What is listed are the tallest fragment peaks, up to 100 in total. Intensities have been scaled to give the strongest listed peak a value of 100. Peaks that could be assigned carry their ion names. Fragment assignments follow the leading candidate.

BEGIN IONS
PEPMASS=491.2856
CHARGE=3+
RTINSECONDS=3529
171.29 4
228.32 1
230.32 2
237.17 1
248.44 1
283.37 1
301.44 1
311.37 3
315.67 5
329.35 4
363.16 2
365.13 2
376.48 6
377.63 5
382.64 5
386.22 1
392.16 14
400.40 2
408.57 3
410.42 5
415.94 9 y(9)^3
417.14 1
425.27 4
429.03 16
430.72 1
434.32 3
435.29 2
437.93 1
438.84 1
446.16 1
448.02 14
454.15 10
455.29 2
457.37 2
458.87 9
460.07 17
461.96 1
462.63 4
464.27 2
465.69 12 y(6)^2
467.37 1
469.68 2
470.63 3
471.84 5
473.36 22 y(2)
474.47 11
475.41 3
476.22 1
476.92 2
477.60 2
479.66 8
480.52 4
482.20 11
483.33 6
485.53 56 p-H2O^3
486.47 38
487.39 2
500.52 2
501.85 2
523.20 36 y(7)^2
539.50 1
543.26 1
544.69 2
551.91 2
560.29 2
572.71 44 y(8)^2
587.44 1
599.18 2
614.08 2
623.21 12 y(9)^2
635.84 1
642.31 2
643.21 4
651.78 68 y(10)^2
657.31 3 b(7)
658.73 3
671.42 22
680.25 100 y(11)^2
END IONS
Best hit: IGGTVDNSVRPK[+229.1629]
Estimated confidence: confident, 99%
PTMs: a TMT 6/10/11-plex tag on K12; Molecular formula: C60[13C]4H111N18[15N]O20; Theoretical neutral mass: 1470.8357 Da; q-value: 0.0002; Protein: Anoctamin-6 (Ano6, Q6P9J9); Location: 898-909; Residues the ladder does not order: S8-R10, P11-K12

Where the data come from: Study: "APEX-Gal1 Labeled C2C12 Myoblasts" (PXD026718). The biological material was derived from Mus musculus. The sample: strain: C2C12; material: myoblast cells; treatment: APEX-galectin-1 proximity labeling; extract: streptavidin enrichment of biotinylated proteins. Protease: trypsin. Acquired on Orbitrap Fusion with CID. Fragment masses are of low resolution, good to about 0.5 m/z.